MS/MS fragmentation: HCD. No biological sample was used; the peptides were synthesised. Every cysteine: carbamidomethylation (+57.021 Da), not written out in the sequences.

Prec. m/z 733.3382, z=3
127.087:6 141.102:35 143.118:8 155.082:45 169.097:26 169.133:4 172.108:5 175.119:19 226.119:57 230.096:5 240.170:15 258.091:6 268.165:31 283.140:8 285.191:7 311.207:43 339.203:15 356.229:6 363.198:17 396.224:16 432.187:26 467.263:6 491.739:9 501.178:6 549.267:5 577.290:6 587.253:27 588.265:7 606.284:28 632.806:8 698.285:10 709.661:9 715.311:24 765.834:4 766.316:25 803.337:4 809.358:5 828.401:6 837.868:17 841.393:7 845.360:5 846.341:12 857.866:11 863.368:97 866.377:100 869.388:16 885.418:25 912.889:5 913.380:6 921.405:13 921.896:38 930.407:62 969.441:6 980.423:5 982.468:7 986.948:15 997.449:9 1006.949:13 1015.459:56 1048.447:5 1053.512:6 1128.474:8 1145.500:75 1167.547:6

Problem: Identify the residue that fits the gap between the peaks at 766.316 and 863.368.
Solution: Gap: 97.052 | Match: proline (P) | Residue mass: 97.053

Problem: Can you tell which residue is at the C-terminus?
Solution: The residue is arginine (R).

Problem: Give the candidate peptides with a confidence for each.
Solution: APGLQGGSNRDPGQPCGGESTR
Probability: 0.99

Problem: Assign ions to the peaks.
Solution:
- 175.119: y1
- 363.198: y3
- 549.267: y5
- 606.284: y6
- 766.316: y7
- 863.368: y8
- 432.187: y8^2
- 1048.447: y10
- 1145.500: y11
- 765.834: y14^2
- 809.358: y15^2
- 837.868: y16^2
- 866.377: y17^2
- 930.407: y18^2
- 986.948: y19^2
- 1015.459: y20^2
- 709.661: y21^3
- 169.097: b2
- 226.119: b3
- 339.203: b4
- 467.263: b5
- 1053.512: b11
- 845.360: y8-H2O
- 846.341: y8-NH3
- 1128.474: y11-NH3
- 857.866: y17-NH3^2
- 921.405: y18-H2O^2
- 921.896: y18-NH3^2
- 1006.949: y20-NH3^2
- 141.102: a2
- 311.207: a4
- 127.087: int(PG-CO)
- 155.082: int(PG)
- 230.096: int(PC-CO)
- 258.091: int(PC)
- 268.165: int(PGL)
- 283.140: int(PGQ)
- 396.224: int(PGLQ)
- 501.178: int(PCGGE)